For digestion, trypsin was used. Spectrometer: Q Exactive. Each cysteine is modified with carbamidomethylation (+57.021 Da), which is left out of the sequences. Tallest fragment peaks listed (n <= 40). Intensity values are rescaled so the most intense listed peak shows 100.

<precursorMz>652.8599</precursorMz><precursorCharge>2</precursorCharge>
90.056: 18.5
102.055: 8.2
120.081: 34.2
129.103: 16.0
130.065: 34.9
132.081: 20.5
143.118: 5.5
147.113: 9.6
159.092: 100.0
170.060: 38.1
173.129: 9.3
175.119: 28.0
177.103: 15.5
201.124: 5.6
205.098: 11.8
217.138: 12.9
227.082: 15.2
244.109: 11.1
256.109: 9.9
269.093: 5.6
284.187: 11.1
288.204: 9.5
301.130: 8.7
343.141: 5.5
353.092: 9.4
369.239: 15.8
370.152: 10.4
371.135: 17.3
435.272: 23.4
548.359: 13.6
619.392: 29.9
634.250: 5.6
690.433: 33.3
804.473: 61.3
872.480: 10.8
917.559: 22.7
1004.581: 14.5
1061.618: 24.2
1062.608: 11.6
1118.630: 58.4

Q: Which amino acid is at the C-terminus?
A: Arginine, symbol R.

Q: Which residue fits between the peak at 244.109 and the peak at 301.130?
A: Measured gap 57.021 versus residue mass 57.021: a match to glycine (G).

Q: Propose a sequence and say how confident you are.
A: WGGSINAAIFLR (confident)

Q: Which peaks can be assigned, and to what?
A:
imm W 159.092
y7 804.473
y11 1118.630
imm F 120.081
y6 690.433
y5 619.392
y1 175.119
y10 1061.618
y3 435.272
y8 917.559
y9 1004.581
y4 548.359
b2 244.109
b4-H2O 370.152
y2 288.204
SI-CO internal 173.129
b3 301.130
SI internal 201.124